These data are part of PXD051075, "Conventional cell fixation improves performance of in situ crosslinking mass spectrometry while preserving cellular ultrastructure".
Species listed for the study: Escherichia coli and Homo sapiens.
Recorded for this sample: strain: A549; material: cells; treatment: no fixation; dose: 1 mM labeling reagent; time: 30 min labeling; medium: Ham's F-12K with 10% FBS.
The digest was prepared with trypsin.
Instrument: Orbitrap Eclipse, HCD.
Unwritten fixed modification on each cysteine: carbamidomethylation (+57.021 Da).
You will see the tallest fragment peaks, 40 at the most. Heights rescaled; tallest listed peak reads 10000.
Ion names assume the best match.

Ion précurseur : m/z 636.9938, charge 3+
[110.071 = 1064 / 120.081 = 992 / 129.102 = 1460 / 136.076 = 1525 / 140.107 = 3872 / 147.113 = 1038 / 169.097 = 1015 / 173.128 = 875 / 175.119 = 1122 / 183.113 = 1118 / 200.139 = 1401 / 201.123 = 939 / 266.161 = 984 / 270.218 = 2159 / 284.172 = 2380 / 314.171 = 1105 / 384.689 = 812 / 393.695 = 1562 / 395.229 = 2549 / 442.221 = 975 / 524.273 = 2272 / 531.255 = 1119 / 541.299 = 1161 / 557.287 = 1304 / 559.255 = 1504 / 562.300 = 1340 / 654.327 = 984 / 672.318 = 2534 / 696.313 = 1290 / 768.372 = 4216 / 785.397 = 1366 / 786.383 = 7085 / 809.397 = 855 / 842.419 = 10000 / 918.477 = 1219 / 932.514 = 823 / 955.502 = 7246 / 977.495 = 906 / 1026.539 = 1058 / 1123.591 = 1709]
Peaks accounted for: 147.113 y1 +K; 284.172 y2 +H; 557.287 y4 +CL; 672.318 y5 +D; 785.397 y6 +I; 842.419 y7 +G; 955.502 y8 +L; 1026.539 y9 +A; 1123.591 y10 +P; 562.300 y10++; 541.299 b4; 786.383 b6 +MN; 393.695 b6++; 442.221 b7++ +P; 129.102 y1-H2O; 266.161 y2-H2O; 395.229 b3-NH3; 524.273 b4-NH3; 654.327 b5-H2O; 768.372 b6-H2O; 384.689 b6-H2O++; 200.139 a2; 169.097 int(PA); 314.171 int(K[Propionyl]E); 559.255 int(K[Propionyl]EMN); 110.071 Imm-H
Possible identities:
  QVK[Propionyl]EMNPALGIDCLHK (prob. 0.40)
Measured neutral mass: 1907.960 Da